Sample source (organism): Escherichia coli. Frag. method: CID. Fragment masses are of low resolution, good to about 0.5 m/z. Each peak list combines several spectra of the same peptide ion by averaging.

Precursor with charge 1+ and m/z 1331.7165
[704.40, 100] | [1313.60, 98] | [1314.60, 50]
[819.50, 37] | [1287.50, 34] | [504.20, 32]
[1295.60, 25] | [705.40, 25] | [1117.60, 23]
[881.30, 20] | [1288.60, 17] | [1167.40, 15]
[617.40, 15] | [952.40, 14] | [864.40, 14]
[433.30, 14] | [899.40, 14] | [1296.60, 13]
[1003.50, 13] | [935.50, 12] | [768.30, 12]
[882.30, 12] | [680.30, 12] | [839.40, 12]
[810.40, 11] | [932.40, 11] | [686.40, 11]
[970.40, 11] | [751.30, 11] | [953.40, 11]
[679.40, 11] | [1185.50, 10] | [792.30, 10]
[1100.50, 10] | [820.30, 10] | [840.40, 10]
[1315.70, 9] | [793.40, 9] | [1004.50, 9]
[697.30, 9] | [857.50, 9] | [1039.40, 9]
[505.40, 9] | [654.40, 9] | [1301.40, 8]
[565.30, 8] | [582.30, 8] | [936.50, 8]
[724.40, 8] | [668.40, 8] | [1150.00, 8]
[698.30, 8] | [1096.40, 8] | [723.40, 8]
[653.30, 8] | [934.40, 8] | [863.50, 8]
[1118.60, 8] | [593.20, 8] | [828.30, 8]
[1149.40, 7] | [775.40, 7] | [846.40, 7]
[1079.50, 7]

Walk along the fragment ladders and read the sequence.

With m/z 1331.7165 and charge 1+, the precursor has a neutral mass of 1330.709 Da.

y series, read from the C-terminus, beginning at water plus a proton (19.018):
y? 433.30: +414.28 = residues left unassigned
y? 504.20: +70.90 = A
y? 617.40: +113.20 = L/I
y? 704.40: +87.00 = S
y? 819.50: +115.10 = D
y? 932.40: +112.90 = L/I
y? 1003.50: +71.10 = A
y? 1117.60: +114.10 = N
From: last y ion; to: whole peptide (MH+); difference: 214.12 = a gap that could be D + V, or L/I + T

b ladder as read from the N-terminus, with a proton (1.007) as the base:
b? 899.40: +898.39 = residues left unassigned
b? 970.40: +71.00 = A
b? 1185.50: +215.10 = a gap that could be K/Q + S, or N + T
Gap between the last b ion and the whole peptide (MH+, less water): 128.21 = K/Q

The steps fix <gap 214.12>NALDSLAA<gap 215.10>(K/Q), where a mass stands for residues that they leave open. Leu and Ile weigh the same, so both are written L.

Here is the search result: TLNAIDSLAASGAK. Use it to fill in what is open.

- TL: calculated 214.132, observed 214.12
- SGA: calculated 215.091, observed 215.10
Total: 1330.709 Da calculated, 1330.709 Da from the precursor.

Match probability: 0.99
Ions assigned:
* 433.30 = y5
* 504.20 = y6
* 505.40 = y6 iso1
* 617.40 = y7
* 686.40 = y8-H2O
* 697.30 = b7-H2O
* 704.40 = y8
* 705.40 = y8 iso1
* 810.40 = b8-H2O
* 819.50 = y9
* 899.40 = b9
* 932.40 = y10
* 952.40 = b10-H2O
* 953.40 = b10-H2O iso1
* 970.40 = b10
* 1003.50 = y11
* 1004.50 = y11 iso1
* 1117.60 = y12
* 1118.60 = y12 iso1
* 1185.50 = b13
* 1313.60 = precursor-H2O